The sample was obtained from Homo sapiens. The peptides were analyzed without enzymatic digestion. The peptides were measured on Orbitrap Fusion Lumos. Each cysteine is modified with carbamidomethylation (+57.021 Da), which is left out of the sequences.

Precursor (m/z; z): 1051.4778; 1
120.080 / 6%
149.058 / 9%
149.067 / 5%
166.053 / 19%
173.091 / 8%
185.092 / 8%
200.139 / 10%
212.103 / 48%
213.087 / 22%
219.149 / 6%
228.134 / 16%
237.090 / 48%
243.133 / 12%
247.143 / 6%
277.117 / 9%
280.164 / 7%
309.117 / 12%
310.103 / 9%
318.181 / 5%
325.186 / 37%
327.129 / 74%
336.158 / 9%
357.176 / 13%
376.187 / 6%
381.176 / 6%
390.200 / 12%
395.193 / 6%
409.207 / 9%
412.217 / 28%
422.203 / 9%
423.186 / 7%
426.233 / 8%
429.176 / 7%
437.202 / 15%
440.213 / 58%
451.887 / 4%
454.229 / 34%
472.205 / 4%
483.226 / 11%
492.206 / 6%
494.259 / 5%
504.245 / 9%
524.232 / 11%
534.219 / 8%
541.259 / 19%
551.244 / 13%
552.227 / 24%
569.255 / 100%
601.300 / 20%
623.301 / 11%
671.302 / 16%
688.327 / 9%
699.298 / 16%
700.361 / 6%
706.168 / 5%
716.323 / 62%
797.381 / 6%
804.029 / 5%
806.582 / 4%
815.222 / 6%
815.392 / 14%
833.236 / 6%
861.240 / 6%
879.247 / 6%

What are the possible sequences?
DPNLEFVAM[Oxidation]
Estimated confidence: 0.99

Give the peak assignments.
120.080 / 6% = imm F
149.058 / 9% = n/a
149.067 / 5% = n/a
166.053 / 19% = y1
173.091 / 8% = y2-CH4SO
185.092 / 8% = a2
200.139 / 10% = internal NL-CO
212.103 / 48% = internal PN
213.087 / 22% = b2
219.149 / 6% = internal FV-CO
228.134 / 16% = internal NL
237.090 / 48% = y2
243.133 / 12% = internal LE
247.143 / 6% = internal FV
277.117 / 9% = internal EF
280.164 / 7% = n/a
309.117 / 12% = n/a
310.103 / 9% = n/a
318.181 / 5% = internal FVA
325.186 / 37% = internal PNL
327.129 / 74% = b3
336.158 / 9% = y3
357.176 / 13% = internal NLE
376.187 / 6% = internal EFV
381.176 / 6% = n/a
390.200 / 12% = internal LEF
395.193 / 6% = n/a
409.207 / 9% = n/a
412.217 / 28% = a4
422.203 / 9% = b4-H2O
423.186 / 7% = b4-NH3
426.233 / 8% = n/a
429.176 / 7% = n/a
437.202 / 15% = n/a
440.213 / 58% = b4
451.887 / 4% = n/a
454.229 / 34% = internal PNLE
472.205 / 4% = n/a
483.226 / 11% = y4
492.206 / 6% = n/a
494.259 / 5% = n/a
504.245 / 9% = internal NLEF
524.232 / 11% = n/a
534.219 / 8% = n/a
541.259 / 19% = a5
551.244 / 13% = b5-H2O
552.227 / 24% = b5-NH3
569.255 / 100% = b5
601.300 / 20% = internal PNLEF
623.301 / 11% = n/a
671.302 / 16% = n/a
688.327 / 9% = a6
699.298 / 16% = b6-NH3
700.361 / 6% = internal PNLEFV
706.168 / 5% = n/a
716.323 / 62% = b6
797.381 / 6% = b7-H2O
804.029 / 5% = n/a
806.582 / 4% = n/a
815.222 / 6% = n/a
815.392 / 14% = b7
833.236 / 6% = n/a
861.240 / 6% = n/a
879.247 / 6% = n/a